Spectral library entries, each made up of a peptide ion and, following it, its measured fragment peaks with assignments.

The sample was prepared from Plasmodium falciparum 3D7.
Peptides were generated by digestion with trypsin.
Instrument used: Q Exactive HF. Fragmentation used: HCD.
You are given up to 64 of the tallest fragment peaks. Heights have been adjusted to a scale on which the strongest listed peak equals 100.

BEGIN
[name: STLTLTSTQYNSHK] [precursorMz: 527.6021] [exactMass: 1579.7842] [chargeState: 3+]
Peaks
110.0715 -> 35 <Imm-H>
112.0872 -> 5
116.0708 -> 72
120.0811 -> 22
125.1071 -> 7
126.0548 -> 6
127.0867 -> 5
129.1022 -> 43 <y_1-H2O>
130.0864 -> 26 <y_1-NH3>
136.0756 -> 27 <Imm-Y>
142.1227 -> 18
143.0815 -> 40
147.1126 -> 30 <y_1>
152.1061 -> 7
155.1174 -> 5
156.0768 -> 5
161.0917 -> 47 <a_2>
169.0968 -> 5
169.1333 -> 9
171.0761 -> 28 <b_2-H2O>
171.1127 -> 5
173.1293 -> 5
175.1188 -> 14
183.1125 -> 6
187.1438 -> 100 <internal TL-CO>
189.0867 -> 46 <b_2>
197.1282 -> 18 <internal TL-H2O>
200.1395 -> 11
201.1227 -> 6
209.1036 -> 5
215.1389 -> 53 <internal TL>
217.0817 -> 8
220.2592 -> 27
220.2868 -> 23
225.0971 -> 8 <internal SH>
228.1344 -> 5
230.1127 -> 5 <internal TQ>
258.1442 -> 5
266.1587 -> 11 <y_2-H2O>
272.1244 -> 4
284.1645 -> 25 <b_3-H2O>
298.1756 -> 7 <internal TLT-H2O>
310.2125 -> 9
316.1857 -> 6 <internal TLT>
345.1074 -> 6
358.2049 -> 7
367.1972 -> 8
371.2037 -> 16 <y_3>
385.2077 -> 9 <b_4-H2O>
439.2087 -> 9 <y_7++>
485.2481 -> 14 <y_4>
520.2224 -> 5
533.2469 -> 5 <y_9++>
648.3090 -> 28 <y_5>
672.4011 -> 6
759.3412 -> 14 <y_6-NH3>
776.3645 -> 11 <y_6>
877.4238 -> 20 <y_7>
946.4391 -> 5 <y_8-H2O>
947.4268 -> 6 <y_8-NH3>
964.4460 -> 24 <y_8>
1047.4797 -> 7 <y_9-H2O>
1065.4933 -> 37 <y_9>
1178.5939 -> 6 <y_10>
END
Assignment confidence: high, 99%